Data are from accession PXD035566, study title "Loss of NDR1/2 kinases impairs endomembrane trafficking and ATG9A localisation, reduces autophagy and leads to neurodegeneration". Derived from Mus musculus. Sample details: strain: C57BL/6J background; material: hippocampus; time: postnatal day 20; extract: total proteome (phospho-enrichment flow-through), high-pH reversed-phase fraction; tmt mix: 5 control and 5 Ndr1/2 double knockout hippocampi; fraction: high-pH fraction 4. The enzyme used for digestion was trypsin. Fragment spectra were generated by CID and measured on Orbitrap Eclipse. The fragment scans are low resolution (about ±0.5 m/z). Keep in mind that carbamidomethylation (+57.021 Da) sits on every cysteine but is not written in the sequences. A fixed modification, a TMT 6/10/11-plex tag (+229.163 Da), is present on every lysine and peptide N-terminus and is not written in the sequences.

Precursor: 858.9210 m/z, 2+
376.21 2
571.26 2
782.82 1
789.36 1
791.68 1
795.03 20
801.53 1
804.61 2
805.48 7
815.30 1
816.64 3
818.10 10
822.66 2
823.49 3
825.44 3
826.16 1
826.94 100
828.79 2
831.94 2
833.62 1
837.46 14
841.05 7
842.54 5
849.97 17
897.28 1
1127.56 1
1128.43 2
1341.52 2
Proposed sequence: SMENIM[Oxidation]EM[Oxidation]NK, probability 35%; or SM[Oxidation]ENIM[Oxidation]EMNK, probability 35%; or SM[Oxidation]ENIMEM[Oxidation]NK, probability 20%
Source protein: Disks large homolog 1 (Dlg1, Q811D0)
Measured neutral mass: 1715.827 Da
Ion assignments under the best match: {"p-H2O²⁺": 849.97, "b9": 1341.52, "y1": 376.21}